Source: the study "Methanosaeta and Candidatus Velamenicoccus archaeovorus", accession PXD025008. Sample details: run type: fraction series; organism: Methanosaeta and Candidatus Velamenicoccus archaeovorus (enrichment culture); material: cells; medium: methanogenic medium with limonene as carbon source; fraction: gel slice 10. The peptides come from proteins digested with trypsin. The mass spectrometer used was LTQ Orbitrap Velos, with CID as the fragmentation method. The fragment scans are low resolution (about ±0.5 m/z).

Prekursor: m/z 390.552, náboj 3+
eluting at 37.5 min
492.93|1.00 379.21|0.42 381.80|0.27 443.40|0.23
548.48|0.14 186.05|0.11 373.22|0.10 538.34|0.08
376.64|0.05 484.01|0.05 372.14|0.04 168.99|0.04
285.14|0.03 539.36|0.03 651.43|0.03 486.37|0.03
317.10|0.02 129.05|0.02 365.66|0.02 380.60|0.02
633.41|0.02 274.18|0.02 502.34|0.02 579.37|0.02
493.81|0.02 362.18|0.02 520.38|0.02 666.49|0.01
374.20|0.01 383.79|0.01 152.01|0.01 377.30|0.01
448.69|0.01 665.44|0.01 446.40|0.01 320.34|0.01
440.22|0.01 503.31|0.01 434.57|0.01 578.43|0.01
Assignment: GQVDHFLVVR, 99%
Molecular formula: C53H84N16O14
Measured neutral mass: 1168.634 Da
Order not fixed by the main ion series: G1-Q2, D4-H5, V8-R10
Annotation: 492.93 is y8²⁺, 443.40 is y7²⁺, 186.05 is b2, 373.22 is y3, 372.14 is a4, 168.99 is b2-NH3, 285.14 is b3, 486.37 is y4, 317.10 is y5²⁺, 633.41 is y5, 374.20 is y3 iso1